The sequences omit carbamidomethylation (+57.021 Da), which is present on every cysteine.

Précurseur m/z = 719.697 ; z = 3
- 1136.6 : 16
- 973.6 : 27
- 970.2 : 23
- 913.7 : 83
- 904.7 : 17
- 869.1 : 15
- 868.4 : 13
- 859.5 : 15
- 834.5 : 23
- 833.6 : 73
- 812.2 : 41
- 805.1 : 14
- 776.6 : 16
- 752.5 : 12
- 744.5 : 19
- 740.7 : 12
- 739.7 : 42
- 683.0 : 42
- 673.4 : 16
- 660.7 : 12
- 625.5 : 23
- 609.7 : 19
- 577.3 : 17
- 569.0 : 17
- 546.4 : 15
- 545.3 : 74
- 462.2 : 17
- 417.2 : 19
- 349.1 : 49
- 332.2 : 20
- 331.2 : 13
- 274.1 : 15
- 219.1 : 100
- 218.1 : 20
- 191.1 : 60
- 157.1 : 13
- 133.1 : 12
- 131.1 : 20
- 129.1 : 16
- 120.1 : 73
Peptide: no peptide assigned
Precursor neutral mass: 2156.069 Da

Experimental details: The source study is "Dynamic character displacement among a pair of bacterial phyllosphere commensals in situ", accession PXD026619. The study covers Rhizobium sp. Leaf68 and Sphingomonas sp. Leaf257. Peptides were generated by digestion with trypsin. The instrument in this experiment was Orbitrap Fusion; ions were fragmented by HCD. Fragments were measured at unit resolution, so match them within 0.5 m/z.